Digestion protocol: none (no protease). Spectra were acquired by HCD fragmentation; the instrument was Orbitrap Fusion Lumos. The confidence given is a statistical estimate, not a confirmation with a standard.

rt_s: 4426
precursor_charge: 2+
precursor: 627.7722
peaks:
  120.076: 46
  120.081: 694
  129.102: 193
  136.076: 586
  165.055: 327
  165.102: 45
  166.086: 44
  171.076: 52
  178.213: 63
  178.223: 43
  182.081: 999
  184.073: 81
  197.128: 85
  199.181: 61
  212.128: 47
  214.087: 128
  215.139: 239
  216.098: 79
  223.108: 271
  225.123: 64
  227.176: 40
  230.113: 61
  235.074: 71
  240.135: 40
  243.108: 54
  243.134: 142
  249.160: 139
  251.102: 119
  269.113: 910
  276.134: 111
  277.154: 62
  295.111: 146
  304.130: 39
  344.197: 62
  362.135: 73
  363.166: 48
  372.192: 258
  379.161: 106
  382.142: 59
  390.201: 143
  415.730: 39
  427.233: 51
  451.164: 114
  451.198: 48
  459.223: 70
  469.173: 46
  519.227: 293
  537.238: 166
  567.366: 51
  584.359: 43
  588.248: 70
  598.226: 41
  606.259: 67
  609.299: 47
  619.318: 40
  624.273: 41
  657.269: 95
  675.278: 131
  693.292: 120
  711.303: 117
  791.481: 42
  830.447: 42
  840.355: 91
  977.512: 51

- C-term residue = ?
  Y, that is, tyrosine.

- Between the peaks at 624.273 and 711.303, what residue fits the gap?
  Observed 87.030, residue mass 87.032, matched to serine (S).

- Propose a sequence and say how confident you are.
  1. ELFM(+15.99)SSFQSY - 99%

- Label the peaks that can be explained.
  182.08: y1
269.11: y2
120.08: immonium F
136.08: immonium Y
519.23: b4-H2O
372.19: b3-H2O
215.14: a2
537.24: b4
295.11: int. FM(+15.99)
390.20: b3
243.13: b2
693.29: b6-H2O
251.10: y2-H2O
711.30: b6
276.13: int. FQ
379.16: y3-H2O
840.36: b7-H2O
216.10: int. QS
235.07: int. M(+15.99)S
606.26: b5-H2O
225.12: b2-H2O
382.14: int. FM(+15.99)S
363.17: int. SFQ
469.17: int. FM(+15.99)SS
624.27: b5